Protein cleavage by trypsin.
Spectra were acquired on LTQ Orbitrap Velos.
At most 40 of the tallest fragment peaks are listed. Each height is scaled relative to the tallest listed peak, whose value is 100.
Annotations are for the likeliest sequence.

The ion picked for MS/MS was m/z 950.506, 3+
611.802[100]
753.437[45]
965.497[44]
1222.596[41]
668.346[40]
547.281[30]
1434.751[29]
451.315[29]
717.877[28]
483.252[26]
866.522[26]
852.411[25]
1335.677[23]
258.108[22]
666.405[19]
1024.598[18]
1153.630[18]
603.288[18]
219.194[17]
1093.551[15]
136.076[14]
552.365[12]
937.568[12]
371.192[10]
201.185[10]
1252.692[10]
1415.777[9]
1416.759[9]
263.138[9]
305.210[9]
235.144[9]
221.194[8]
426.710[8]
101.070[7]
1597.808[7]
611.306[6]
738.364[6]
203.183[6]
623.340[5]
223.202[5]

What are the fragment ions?
- Imm-Q, 101.070
- Imm-Y, 136.076
- VY-28 internal, 235.144
- QE internal, 258.108
- VY internal, 263.138
- cleaved tag, 305.210
- IQE internal, 371.192
- y1, 451.315
- y2, 552.365
- b3, 623.340
- y3, 666.405
- b4, 738.364
- y4, 753.437
- b5, 852.411
- y5, 866.522
- y6, 937.568
- b6, 965.497
- y7, 1024.598
- b7, 1093.551
- y8, 1153.630
- b8, 1222.596
- y9, 1252.692
- b9, 1335.677
- y10, 1415.777
- b10, 1434.751
- b11, 1597.808

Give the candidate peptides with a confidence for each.
[iTRAQ8plex]-GNFDNIQELVYVESALSNTK[iTRAQ8plex] [0.99]

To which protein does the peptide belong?
Phosphoribulokinase (Prk, B5Y5F0), residues 320 to 339.

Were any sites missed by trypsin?
The peptide contains none.